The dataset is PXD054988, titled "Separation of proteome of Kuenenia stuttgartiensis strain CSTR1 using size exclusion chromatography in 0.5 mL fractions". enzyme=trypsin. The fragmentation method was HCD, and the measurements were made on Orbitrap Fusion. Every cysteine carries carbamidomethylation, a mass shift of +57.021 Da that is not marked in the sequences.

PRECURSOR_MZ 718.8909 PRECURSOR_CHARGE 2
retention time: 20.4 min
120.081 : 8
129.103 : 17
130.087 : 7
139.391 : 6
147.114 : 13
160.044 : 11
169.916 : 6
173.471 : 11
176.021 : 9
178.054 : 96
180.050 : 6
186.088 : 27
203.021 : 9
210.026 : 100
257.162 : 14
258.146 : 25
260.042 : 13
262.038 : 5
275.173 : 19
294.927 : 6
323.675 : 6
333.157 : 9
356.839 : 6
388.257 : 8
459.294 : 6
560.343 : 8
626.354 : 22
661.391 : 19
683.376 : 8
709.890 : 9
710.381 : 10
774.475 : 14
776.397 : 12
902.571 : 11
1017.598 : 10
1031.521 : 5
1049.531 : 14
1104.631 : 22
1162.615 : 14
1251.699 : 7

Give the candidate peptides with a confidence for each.
  ANFSDKLTTAIQK, 99%

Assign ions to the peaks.
mz,ion
186.088,b2
258.146,y2-NH3
1104.631,y10
626.354,y11++
275.173,y2
661.391,y6
129.103,y1-H2O
257.162,y2-H2O
1049.531,b10
1162.615,b11
774.475,y7
147.114,y1
776.397,b7
902.571,y8
710.381,parent-NH3++
1017.598,y9
709.890,parent-H2O++
333.157,b3
120.081,immonium F
388.257,y3
560.343,y5
683.376,y12++
130.087,y1-NH3
1251.699,y11
459.294,y4
1031.521,b10-H2O

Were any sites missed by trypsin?
The number of missed sites is 1: after K6.

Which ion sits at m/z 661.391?
The ion observed at m/z 661.391 is y6. It represents the last 6 residues (TTAIQK), charge 1+.

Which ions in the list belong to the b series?
b2, b3, b7, b10 and b11.

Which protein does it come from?
Orotidine 5'-phosphate decarboxylase (pyrF, Q1Q1G1, Kuenenia stuttgartiensis), residues 9 to 21.